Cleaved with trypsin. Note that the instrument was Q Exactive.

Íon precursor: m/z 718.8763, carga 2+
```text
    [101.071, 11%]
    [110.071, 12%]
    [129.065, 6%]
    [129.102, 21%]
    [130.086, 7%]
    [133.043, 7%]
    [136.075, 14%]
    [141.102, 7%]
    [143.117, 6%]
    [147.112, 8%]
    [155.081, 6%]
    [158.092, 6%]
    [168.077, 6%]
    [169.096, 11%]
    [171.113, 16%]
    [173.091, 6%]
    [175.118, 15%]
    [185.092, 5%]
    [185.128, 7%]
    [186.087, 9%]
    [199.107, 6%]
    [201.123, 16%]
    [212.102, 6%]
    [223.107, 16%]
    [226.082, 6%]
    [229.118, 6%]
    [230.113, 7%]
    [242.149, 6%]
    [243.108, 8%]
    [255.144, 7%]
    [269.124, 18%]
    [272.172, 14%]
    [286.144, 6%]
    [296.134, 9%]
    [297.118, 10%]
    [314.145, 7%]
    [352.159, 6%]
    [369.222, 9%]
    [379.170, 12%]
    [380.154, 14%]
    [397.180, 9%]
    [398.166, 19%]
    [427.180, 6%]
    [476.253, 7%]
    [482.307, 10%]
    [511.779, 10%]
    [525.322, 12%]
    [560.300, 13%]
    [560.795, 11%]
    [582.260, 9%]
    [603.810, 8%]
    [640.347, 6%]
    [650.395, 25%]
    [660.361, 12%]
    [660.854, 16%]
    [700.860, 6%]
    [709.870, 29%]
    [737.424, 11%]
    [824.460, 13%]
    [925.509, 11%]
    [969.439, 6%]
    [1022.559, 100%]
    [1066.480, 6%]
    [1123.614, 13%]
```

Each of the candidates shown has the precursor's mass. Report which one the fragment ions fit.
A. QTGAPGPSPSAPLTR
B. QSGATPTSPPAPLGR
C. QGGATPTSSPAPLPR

Best fit: C

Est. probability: 0.99
Identified fragments: a1 101.071, internal-GA 129.065, internal-PA-CO 141.102, internal-AT-H2O 155.081, a2 158.092, b2-H2O 168.077, internal-PA 169.096, internal-TP-CO 171.113, internal-AT 173.091, y1 175.118, internal-SP 185.092, b2 186.087, internal-TP 199.107, internal-GAT-H2O 212.102, b3-NH3 226.082, internal-GAT 230.113, b3 243.108, y2-NH3 255.144, y2 272.172, b4-H2O 296.134, b4-NH3 297.118, b4 314.145, y7(2+) 369.222, b5-H2O 397.180, b5-NH3 398.166, y4 482.307, y10(2+) 511.779, y6 650.395, p-H2O(2+) 709.870, y7 737.424, y8 824.460, y9 925.509, y10 1022.559, y11 1123.614